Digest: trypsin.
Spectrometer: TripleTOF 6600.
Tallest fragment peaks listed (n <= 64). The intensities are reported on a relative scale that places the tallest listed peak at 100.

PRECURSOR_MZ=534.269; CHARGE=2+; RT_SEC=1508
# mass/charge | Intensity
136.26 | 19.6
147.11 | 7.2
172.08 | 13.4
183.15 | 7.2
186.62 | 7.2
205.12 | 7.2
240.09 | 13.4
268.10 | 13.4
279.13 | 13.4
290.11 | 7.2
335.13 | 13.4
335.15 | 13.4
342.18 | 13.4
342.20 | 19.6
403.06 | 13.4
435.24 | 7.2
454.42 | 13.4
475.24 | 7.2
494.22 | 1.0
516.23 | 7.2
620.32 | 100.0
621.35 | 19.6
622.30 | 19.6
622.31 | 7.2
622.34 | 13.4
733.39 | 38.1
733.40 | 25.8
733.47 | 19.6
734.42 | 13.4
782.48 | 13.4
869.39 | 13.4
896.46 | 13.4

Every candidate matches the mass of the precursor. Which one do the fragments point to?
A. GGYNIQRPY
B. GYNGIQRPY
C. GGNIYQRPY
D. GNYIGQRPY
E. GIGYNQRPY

D, namely GNYIGQRPY. Matches among the b and y ions: 2 for A, 4 for B, 3 for C, 7 for D and 2 for E.

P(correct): 99%
Peaks accounted for:
m/z 172.08: b2
m/z 279.13: y2
m/z 335.13: b3
m/z 342.20: int GQR
m/z 435.24: y3
m/z 620.32: y5
m/z 733.40: y6
m/z 896.46: y7